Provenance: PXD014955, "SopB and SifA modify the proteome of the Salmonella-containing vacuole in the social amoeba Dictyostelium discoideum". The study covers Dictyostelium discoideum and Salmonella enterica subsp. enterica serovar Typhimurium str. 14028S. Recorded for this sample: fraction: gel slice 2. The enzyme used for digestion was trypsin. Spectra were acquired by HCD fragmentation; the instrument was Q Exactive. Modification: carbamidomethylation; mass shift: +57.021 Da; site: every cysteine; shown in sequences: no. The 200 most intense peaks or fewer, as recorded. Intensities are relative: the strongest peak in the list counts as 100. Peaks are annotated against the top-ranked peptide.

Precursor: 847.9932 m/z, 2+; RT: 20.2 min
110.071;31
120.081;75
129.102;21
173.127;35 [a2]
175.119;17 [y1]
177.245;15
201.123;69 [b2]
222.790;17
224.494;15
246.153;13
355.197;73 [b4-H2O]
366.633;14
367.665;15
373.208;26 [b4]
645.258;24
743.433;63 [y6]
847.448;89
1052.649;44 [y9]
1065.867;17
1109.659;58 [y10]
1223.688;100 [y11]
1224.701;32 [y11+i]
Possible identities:
1. TVTAVNGPLVILDNIR (very likely, 90%)
Backbone bonds with an ion: 7 of 15 | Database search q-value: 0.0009 | Protein match: V-type proton ATPase subunit B (vatB, Q76NU1) | Residues: 25-40 | Residues the ladder does not order: T1-V2, T3-A4, P8-V10, I11-I15